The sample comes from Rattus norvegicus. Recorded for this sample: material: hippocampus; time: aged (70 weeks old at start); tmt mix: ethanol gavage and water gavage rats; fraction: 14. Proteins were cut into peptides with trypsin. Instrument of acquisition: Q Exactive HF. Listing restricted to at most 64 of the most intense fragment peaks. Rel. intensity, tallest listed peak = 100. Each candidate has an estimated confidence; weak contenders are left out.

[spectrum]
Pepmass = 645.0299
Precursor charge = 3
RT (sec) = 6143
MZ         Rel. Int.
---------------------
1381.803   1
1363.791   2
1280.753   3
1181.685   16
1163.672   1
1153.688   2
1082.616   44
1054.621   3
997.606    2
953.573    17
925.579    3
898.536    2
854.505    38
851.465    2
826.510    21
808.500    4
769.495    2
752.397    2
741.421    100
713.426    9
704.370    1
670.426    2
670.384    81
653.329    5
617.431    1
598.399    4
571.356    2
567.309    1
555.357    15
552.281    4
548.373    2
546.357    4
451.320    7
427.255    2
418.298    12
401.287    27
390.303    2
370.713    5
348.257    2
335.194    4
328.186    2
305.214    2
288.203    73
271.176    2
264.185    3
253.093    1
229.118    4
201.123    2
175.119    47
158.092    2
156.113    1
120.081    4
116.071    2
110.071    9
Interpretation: (+304.21)-LHDAIVEVVTC(+47.98)LLR
Reliability: high, 90%
Alternative assignments: -
Molecular formula: C78[13C]7H146N20[15N]2O26S | Calculated mass: 1932.0675 Da | Precursor error: +0.2 ppm | Cleavages seen: 13 of 13 | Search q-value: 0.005 | Source protein: Dynamin-1-like protein (Dnm1l, O35303) | Position in protein: 473-486 | Organism: Rattus norvegicus
Assignments:
  110.071 immonium H
  158.092 y1-NH3
  175.119 y1
  201.123 int VT
  229.118 int VE
  253.093 int HD
  271.176 y2-NH3
  288.203 y2
  305.214 tag ion
  328.186 int VEV
  390.303 a1
  401.287 y3
  418.298 b1
  427.255 int VEVV
  552.281 y4
  555.357 b2
  653.329 y5
  670.384 b3
  713.426 a4
  741.421 b4
  752.397 y6
  826.510 a5
  851.465 y7
  854.505 b5
  925.579 a6
  953.573 b6
  1054.621 a7
  1082.616 b7
  1153.688 a8
  1163.672 b8-H2O
  1181.685 b8
  1280.753 b9
  1363.791 b10-H2O
  1381.803 b10